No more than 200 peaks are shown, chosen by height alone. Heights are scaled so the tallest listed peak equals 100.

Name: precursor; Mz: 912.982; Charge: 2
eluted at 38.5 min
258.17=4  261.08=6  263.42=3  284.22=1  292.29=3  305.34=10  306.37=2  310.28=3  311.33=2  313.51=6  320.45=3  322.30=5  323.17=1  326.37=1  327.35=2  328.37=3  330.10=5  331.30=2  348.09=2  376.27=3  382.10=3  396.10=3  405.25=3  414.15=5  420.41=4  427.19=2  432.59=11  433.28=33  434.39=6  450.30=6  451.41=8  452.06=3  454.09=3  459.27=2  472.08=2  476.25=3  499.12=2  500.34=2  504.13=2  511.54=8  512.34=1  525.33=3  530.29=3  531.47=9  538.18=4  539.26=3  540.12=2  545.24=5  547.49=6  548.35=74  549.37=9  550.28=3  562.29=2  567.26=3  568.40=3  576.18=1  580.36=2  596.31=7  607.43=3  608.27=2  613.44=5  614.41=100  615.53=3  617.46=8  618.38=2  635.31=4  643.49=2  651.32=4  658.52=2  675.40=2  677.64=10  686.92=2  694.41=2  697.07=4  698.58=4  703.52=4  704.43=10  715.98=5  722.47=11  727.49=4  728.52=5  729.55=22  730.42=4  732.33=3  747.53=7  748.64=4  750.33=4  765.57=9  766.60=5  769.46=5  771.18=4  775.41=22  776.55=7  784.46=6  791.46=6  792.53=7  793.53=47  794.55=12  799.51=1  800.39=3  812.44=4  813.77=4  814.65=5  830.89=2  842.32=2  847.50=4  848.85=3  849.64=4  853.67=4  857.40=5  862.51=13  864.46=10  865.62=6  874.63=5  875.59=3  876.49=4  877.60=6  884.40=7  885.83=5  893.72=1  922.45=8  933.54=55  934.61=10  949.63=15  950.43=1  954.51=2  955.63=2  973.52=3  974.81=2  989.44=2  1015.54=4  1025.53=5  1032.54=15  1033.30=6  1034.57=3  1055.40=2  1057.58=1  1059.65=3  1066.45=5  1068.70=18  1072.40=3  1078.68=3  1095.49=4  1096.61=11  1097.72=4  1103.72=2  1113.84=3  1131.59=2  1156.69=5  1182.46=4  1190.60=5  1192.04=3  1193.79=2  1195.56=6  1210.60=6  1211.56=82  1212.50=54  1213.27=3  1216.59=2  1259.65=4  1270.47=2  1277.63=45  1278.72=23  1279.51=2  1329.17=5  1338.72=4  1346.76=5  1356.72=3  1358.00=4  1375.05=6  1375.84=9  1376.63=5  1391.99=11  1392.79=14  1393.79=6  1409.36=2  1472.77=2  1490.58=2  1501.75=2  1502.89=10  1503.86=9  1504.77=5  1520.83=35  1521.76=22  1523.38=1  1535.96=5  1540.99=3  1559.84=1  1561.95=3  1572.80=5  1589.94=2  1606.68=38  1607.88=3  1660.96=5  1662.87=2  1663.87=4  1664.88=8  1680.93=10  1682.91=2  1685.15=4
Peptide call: [+304.2054]-QDSSAVGFDYK[+304.2054]
P(correct): 99%
PTMs: an iTRAQ 8-plex tag on the N-terminus and an iTRAQ 8-plex tag on K11; Chemical formula: C67[13C]14H125N19[15N]2O26; Share of listed intensity explained: 52%; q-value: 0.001; Source protein: Src substrate cortactin (Cttn, D3ZGE6); Protein positions: 291-301; Observed mass: 1823.949 Da; Residues the ladder does not order: none
Fragment annotation: a1 at 405.25, b1 at 433.28, y1 at 451.41, b2-H2O at 530.29, b2-NH3 at 531.47, b2 at 548.35, b2 iso1 at 549.37, a3 at 607.43, y2 at 614.41, y2 iso1 at 615.53, b3-H2O at 617.46, b3 at 635.31, b4-H2O at 704.43, b4 at 722.47, y3 at 729.55, y3 iso1 at 730.42, b5-H2O at 775.41, b5 at 793.53, b5 iso1 at 794.55, a6 at 864.46, y4 at 876.49, y5 at 933.54, y5 iso1 at 934.61, b7 at 949.63, y6 at 1032.54, a8 at 1068.70, b8-H2O at 1078.68, b8 at 1096.61, b8 iso1 at 1097.72, y8 at 1190.60, b9 at 1211.56, b9 iso1 at 1212.50, y9 at 1277.63, y9 iso1 at 1278.72, b10-H2O at 1356.72, y10-NH3 at 1375.84, y10 at 1392.79, y10 iso1 at 1393.79

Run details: The sample derives from Rattus rattus. Experimental condition: material: INS-1E insulinoma cells; strain: INS-1E. The digestion used trypsin. The peptide ions were fragmented by CID; the mass spectrometer was LTQ Orbitrap Velos. Low-resolution MS/MS; allow 0.5 m/z on fragment masses.